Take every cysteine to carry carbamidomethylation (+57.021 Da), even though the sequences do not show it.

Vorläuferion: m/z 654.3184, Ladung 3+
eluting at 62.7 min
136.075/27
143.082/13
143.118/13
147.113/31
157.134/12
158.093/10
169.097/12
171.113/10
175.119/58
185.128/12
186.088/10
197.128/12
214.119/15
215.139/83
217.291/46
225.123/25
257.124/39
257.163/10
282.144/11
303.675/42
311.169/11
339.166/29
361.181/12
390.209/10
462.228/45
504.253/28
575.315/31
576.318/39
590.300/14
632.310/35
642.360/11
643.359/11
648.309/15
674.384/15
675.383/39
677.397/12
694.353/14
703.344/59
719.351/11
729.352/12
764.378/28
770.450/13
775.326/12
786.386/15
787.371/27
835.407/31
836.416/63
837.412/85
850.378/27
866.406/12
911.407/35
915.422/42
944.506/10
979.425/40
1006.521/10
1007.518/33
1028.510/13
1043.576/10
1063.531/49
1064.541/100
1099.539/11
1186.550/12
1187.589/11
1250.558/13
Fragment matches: 175.119 (y1 +R), 390.209 (y3 +SQ), 504.253 (y4 +N), 632.310 (y5 +Q), 703.344 (y6 +A), 850.378 (y7 +M[+15.9949]), 979.425 (y8 +E), 1250.558 (y11 +SAL), 143.082 (b2 +AA), 257.124 (b3 +N), 158.093 (y1-NH3), 786.386 (y7-CH4SO), 915.422 (y8-CH4SO), 1028.510 (y9-CH4SO), 694.353 (b9-NH3), 648.309 (prec-H2O³⁺), 186.088 (int(AGG)), 214.119 (int(GGV))
Likeliest peptide: AANAGGVAVSALEM[+15.9949]AQNSQR
Reliability: 0.90
Also possible: n/a
Mods: oxidation on M14 | Molecular formula: C78H133N27O30S | Calculated mass: 1959.9432 Da | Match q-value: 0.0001 | Source protein: Glutamate dehydrogenase (gdhA, A0AAX1K488) | Residues: 372-391 | Species: Streptococcus mutans | Order not fixed by the main ion series: A4-V9, S10-L12, S18-Q19

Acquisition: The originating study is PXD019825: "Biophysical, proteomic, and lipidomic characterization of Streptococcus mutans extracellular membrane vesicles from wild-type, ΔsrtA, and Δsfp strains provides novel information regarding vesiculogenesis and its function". Sample source (organism): Streptococcus mutans serotype C. The sample: material: cytoplasmic membrane; medium: Terleckyj defined medium; genotype: wild type. Proteolytic enzyme: trypsin. The data come from Q Exactive HF.